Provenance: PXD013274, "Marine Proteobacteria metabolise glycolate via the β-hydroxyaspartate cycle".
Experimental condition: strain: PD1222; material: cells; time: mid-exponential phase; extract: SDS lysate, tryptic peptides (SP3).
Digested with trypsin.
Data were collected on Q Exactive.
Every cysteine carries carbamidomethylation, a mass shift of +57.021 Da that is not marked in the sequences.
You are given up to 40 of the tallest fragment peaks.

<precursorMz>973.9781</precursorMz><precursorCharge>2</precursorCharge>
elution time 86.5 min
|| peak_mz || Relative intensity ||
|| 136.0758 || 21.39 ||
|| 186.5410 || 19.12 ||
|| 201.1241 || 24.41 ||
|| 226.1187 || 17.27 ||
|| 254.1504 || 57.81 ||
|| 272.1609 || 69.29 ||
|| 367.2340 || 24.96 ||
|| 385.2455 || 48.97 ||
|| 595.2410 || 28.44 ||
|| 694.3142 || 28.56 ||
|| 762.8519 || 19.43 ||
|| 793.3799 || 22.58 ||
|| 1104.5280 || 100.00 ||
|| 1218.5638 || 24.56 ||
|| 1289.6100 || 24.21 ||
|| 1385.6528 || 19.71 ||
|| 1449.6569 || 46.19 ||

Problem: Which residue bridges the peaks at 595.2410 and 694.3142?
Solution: The two peaks differ by 99.0732; this matches valine (V), residue mass 99.0684.

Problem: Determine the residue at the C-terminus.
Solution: Lysine [K].

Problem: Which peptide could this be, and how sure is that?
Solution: GLTLLCANPDVVVDM(+15.99)GEK
How sure: 99%

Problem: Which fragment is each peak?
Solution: 254.1504: b3-H2O | 272.1609: b3 | 367.2340: b4-H2O | 385.2455: b4 | 595.2410: y5 | 694.3142: y6 | 793.3799: y7 | 1104.5280: y10 | 1218.5638: y11 | 1289.6100: y12

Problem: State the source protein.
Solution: HAD-superfamily subfamily IIA hydrolase like protein (Pden_3660, A1B883), residues 163 to 180.

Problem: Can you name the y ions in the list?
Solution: y5, y6, y7, y10, y11 and y12.